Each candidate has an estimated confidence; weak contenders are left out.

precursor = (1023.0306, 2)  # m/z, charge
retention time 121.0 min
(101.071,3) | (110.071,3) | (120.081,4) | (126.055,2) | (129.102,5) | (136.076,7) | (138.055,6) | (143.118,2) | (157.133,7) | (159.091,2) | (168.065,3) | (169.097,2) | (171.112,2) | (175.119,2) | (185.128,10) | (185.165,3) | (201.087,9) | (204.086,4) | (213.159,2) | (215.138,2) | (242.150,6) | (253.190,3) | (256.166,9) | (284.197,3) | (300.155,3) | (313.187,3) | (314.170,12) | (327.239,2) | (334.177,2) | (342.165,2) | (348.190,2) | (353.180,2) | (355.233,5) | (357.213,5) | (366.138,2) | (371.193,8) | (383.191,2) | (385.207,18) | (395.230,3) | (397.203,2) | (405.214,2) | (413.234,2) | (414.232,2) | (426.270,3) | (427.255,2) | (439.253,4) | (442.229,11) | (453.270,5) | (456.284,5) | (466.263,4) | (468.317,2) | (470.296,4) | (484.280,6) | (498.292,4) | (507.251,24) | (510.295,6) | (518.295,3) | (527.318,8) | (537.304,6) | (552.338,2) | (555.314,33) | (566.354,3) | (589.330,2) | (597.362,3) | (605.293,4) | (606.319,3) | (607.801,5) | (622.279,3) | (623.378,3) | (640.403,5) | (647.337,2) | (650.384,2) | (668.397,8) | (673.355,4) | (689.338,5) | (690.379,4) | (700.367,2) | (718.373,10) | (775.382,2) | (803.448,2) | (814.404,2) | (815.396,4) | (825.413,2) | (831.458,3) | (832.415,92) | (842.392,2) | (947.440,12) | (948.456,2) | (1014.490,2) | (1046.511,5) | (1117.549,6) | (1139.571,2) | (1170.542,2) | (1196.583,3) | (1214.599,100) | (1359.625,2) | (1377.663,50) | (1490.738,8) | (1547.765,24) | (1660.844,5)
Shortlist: no peptide assigned
Precursor neutral mass: 2044.047 Da

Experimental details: Taxonomy: Mus musculus. Sample conditions: genotype: wild type; material: bladder; extract: integral membrane fraction (carbonate-extracted); time: adult. Protein cleavage by trypsin.